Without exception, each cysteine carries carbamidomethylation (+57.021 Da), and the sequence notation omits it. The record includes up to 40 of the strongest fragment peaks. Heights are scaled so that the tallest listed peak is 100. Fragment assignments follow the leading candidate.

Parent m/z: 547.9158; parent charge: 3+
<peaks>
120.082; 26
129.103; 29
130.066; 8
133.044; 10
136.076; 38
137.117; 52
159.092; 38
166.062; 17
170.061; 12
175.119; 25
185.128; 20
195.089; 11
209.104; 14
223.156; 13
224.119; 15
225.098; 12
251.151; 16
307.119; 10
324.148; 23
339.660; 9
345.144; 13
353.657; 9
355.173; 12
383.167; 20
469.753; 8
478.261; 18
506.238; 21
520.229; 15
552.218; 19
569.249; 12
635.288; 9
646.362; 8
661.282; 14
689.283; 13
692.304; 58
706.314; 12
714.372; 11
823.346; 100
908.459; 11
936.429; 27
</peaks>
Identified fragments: 175.119: y(1) +R, 506.238: y(4) +AME, 635.288: y(5) +E, 692.304: y(6) +G, 823.346: y(7) +M, 936.429: y(8) +I, 324.148: b(2) +WH, 569.249: b(5) +SSA, 706.314: b(6) +H, 353.657: b(6) 2+, 209.104: internal AH, 223.156: internal HI-CO, 225.098: internal HS, 251.151: internal HI, 383.167: internal HSSA, 159.092: W immonium
Leading candidate: WHSSAHIMGEAMER
How sure: 0.99
Mods: none
Monoisotopic mass: 1640.7188 Da
Source protein: Threonine--tRNA ligase 1, cytoplasmic (TARS1, P26639)
Species: Homo sapiens

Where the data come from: The sample is from Homo sapiens. Conditions of this sample: material: cultured colon cancer cells; method: Q Exactive LC-MS/MS. Acquired with HCD fragmentation.